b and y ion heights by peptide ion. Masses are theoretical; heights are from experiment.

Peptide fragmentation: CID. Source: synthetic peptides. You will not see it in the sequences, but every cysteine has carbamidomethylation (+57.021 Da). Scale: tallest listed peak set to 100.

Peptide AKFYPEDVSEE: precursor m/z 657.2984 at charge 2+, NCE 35
277.103 2 y2
347.208 3 b3
364.135 11 y3
463.203 4 y4
475.735 2 b8²⁺
510.271 67 b4
578.230 5 y5
583.772 11 b10²⁺
607.324 4 b5
621.780 3 y10²⁺
707.273 3 y6
736.366 8 b6
804.326 100 y7
851.393 7 b7
950.462 35 b8
967.389 5 y8
1037.494 12 b9
1114.458 7 y9
1166.536 16 b10

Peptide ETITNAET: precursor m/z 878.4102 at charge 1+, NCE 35
434.188 6 y4
445.229 2 b4
535.236 21 y5
559.272 8 b5
630.309 46 b6
648.320 9 y6
749.368 1 y7
759.352 100 b7

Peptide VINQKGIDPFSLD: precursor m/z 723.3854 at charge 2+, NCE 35
213.160 2 b2
247.129 5 y2
327.203 5 b3
334.161 7 y3
434.748 1 b8²⁺
455.261 8 b4
481.229 3 y4
483.274 4 b9²⁺
496.258 4 y9²⁺
556.809 6 b10²⁺
560.288 12 y10²⁺
578.282 96 y5
583.356 15 b5
600.325 27 b11²⁺
617.309 45 y11²⁺
640.378 13 b6
656.867 33 b12²⁺
673.851 19 y12²⁺
693.309 69 y6
753.462 57 b7
806.393 9 y7
863.415 25 y8
868.489 100 b8
965.541 5 b9
991.509 17 y9
1112.610 22 b10
1119.568 8 y10
1199.642 16 b11
1233.611 18 y11

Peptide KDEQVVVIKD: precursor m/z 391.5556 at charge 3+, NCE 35
131.574 2 y2²⁺
134.045 3 y1
187.090 3 b3²⁺
237.650 10 y4²⁺
244.129 3 b2
251.119 5 b4²⁺
262.140 8 y2
287.184 35 y5²⁺
300.653 58 b5²⁺
336.718 23 y6²⁺
350.187 95 b6²⁺
373.172 58 b3
375.224 48 y3
399.721 13 b7²⁺
400.747 6 y7²⁺
456.263 8 b8²⁺
465.269 6 y8²⁺
474.292 100 y4
501.230 26 b4
520.311 18 b9²⁺
522.782 23 y9²⁺
573.361 48 y5
600.299 60 b5
699.367 11 b6
911.520 2 b8

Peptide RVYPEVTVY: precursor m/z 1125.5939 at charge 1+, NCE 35
419.240 13 b3
481.266 2 y4
516.293 3 b4
645.336 100 b5
707.361 10 y6
744.404 10 b6
845.452 31 b7
870.424 11 y7
944.520 85 b8

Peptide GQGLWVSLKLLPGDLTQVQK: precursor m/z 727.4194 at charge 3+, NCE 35
243.109 2 b3
356.193 4 b4
374.240 3 y3
485.279 2 b9²⁺
493.269 97 y9²⁺
502.298 3 y4
541.821 4 b10²⁺
542.272 10 b5
549.811 8 y10²⁺
598.364 48 b11²⁺
603.346 7 y5
606.353 1 y11²⁺
641.341 5 b6
646.890 2 b12²⁺
670.401 8 y12²⁺
675.401 1 b13²⁺
716.430 11 y6
770.459 16 y14²⁺
789.456 5 b15²⁺
819.993 23 y15²⁺
831.457 5 y7
839.980 5 b16²⁺
841.457 5 b8
888.479 7 y8
904.009 7 b17²⁺
913.033 41 y16²⁺
953.543 5 b18²⁺
969.552 6 b9
985.531 100 y9
998.086 28 y18²⁺
1017.573 10 b19²⁺
1082.636 6 b10
1098.615 2 y10
1195.720 26 b11

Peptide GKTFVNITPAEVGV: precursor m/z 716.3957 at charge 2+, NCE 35
274.176 9 y3
403.219 3 y4
434.240 2 b4
474.256 3 y5
515.290 7 b10²⁺
533.308 20 b5
571.309 86 y6
579.811 14 b11²⁺
629.346 100 b12²⁺
647.351 5 b6
657.856 39 b13²⁺
672.356 97 y7
687.885 28 y13²⁺
760.435 82 b7
785.440 5 y8
861.483 76 b8
899.483 23 y9
958.536 4 b9
998.552 4 y10
1029.573 10 b10
1145.620 3 y11
1158.615 39 b11
1246.668 1 y12
1257.684 10 b12
1314.705 1 b13

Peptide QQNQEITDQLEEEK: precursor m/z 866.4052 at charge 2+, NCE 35
276.155 3 y2
371.167 3 b3
405.198 8 y3
499.226 1 b4
534.241 18 y4
628.269 2 b5
647.325 17 y5
681.325 1 y11²⁺
738.347 7 y12²⁺
741.353 7 b6
775.383 19 y6
802.376 3 y13²⁺
842.400 3 b7
890.410 29 y7
957.427 6 b8
991.458 100 y8
1085.486 1 b9
1104.542 46 y9
1198.570 3 b10
1233.584 25 y10
1327.612 4 b11
1361.643 5 y11
1456.655 3 b12
1475.686 12 y12
1585.698 2 b13

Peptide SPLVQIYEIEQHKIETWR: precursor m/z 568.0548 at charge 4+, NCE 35
185.092 5 b2
296.148 1 y4²⁺
298.176 9 b3
352.690 2 y5²⁺
361.198 1 y2
366.533 1 y8³⁺
397.245 9 b4
409.547 4 y9³⁺
416.737 4 y6²⁺
447.242 17 y10³⁺
462.246 6 y3
485.267 9 y7²⁺
490.256 9 y11³⁺
525.303 20 b5
544.611 35 y12³⁺
549.296 17 y8²⁺
560.310 4 b14³⁺
582.305 12 y13³⁺
591.289 9 y4
603.324 5 b15³⁺
613.817 33 y9²⁺
624.992 37 y14³⁺
637.007 6 b16³⁺
638.387 28 b6
658.014 26 y15³⁺
670.359 50 y10²⁺
695.709 100 y16³⁺
699.033 4 b17³⁺
704.373 7 y5
719.372 4 b12²⁺
728.060 20 y17³⁺
734.881 70 y11²⁺
783.420 4 b13²⁺
801.451 6 b7
816.412 49 y12²⁺
832.468 1 y6
872.954 24 y13²⁺
930.493 9 b8
936.984 12 y14²⁺
969.526 2 y7
1043.577 1 b9

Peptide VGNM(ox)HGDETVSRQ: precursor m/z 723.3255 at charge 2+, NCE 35
271.140 4 b3
303.178 6 y2
390.210 27 y3
418.175 6 b4
446.212 1 y8²⁺
489.278 14 y4
514.741 13 y9²⁺
555.234 25 b5
572.240 3 b11²⁺
588.259 25 y10²⁺
590.326 34 y5
612.256 5 b6
645.281 21 y11²⁺
650.291 100 b12²⁺
673.791 50 y12²⁺
719.368 1 y6
727.283 5 b7
834.395 12 y7
856.325 17 b8
891.417 89 y8
957.373 6 b9
1028.476 53 y9
1056.442 17 b10
1143.474 3 b11
1175.511 2 y10

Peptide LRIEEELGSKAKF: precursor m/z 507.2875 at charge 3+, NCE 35
166.086 11 y1
270.192 4 b2
290.676 3 y5²⁺
294.181 3 y2
319.187 14 y6²⁺
321.184 2 b5²⁺
365.218 5 y3
375.729 72 y7²⁺
383.277 3 b3
385.706 12 b6²⁺
440.250 6 y8²⁺
442.248 3 b7²⁺
470.759 4 b8²⁺
493.313 9 y4
512.319 8 b4
569.293 4 y10²⁺
578.322 3 b10²⁺
580.345 14 y5
613.841 12 b11²⁺
625.835 4 y11²⁺
637.367 87 y6
641.362 28 b5
677.888 58 b12²⁺
750.451 13 y7
770.404 100 b6
883.488 9 b7
940.510 3 b8
1027.542 5 b9
1155.637 2 b10

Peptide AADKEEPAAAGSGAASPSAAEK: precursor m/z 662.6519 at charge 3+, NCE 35
258.108 2 b3
276.155 3 y2
345.177 1 y7²⁺
347.193 5 y3
371.174 2 b7²⁺
386.203 2 b4
406.693 4 b8²⁺
416.214 2 y9²⁺
418.230 4 y4
442.211 9 b9²⁺
444.725 2 y10²⁺
477.730 16 b10²⁺
488.241 5 y11²⁺
505.262 5 y5
506.241 18 b11²⁺
515.246 2 b5
516.751 8 y12²⁺
549.757 38 b12²⁺
552.270 6 y13²⁺
578.267 29 b13²⁺
587.789 5 y14²⁺
602.314 75 y6
613.786 62 b14²⁺
623.307 4 y15²⁺
644.289 17 b6
649.305 68 b15²⁺
671.833 3 y16²⁺
689.346 99 y7
692.821 70 b16²⁺
736.355 2 y17²⁺
741.341 9 b7
760.384 100 y8
784.863 4 b18²⁺
800.876 2 y18²⁺
812.378 11 b8
820.382 9 b19²⁺
831.421 33 y9
855.900 17 b20²⁺
883.416 23 b9
888.442 40 y10
920.421 38 b21²⁺
922.437 2 y20²⁺
954.453 22 b10
975.474 10 y11
1011.474 7 b11
1032.496 10 y12
1098.506 4 b12
1103.533 2 y13
1155.528 2 b13
1226.565 2 b14

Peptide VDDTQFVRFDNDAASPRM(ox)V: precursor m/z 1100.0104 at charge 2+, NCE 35
518.276 2 y4
605.308 3 y5
612.288 1 b10²⁺
747.382 47 y7
820.896 2 y14²⁺
862.409 3 y8
889.903 2 b16²⁺
935.449 83 y16²⁺
961.474 90 b8
967.953 9 b17²⁺
976.452 44 y9
992.963 100 y17²⁺
1041.471 5 b18²⁺
1050.476 22 y18²⁺
1091.479 12 y10
1108.542 2 b9
1223.569 58 b10
1238.547 8 y11
1337.612 3 b11
1452.639 71 b12
1523.676 1 b13
1594.713 2 b14
1681.745 2 b15